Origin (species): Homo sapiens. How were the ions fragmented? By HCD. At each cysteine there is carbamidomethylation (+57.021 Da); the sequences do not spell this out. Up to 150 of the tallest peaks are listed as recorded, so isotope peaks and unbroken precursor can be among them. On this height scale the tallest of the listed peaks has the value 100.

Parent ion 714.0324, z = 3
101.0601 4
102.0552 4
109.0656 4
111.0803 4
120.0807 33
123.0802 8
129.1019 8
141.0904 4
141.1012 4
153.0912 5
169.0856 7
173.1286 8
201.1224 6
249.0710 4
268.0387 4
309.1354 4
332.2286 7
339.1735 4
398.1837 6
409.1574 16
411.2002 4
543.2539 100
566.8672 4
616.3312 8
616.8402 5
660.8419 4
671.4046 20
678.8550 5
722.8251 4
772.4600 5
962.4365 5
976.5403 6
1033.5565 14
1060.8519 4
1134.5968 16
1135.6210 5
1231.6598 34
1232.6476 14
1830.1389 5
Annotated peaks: 1231.6598 y12, 120.0807 immonium F, 671.4046 y6, 1134.5968 y11, 1033.5565 y10, 616.3312 y12++, 173.1286 a2, 129.1019 y1-H2O, 332.2286 y3, 976.5403 y9, 201.1224 b2, 772.4600 y7, 102.0552 immonium E
Rank 1: ISEETTTFPTGGFTPEIGKK (confidence 90%)
Molecular formula: C96H150N22O33
Explained intensity: 42%
Backbone bonds with an ion: 8 of 19
Source protein: Sperm equatorial segment protein 1 (SPESP1, Q6UW49)
Species: Homo sapiens
Precursor neutral mass: 2139.075 Da
Stretches of unproven order: I1-S2, E3-F8, G12-F13, P15-I17, G18-K20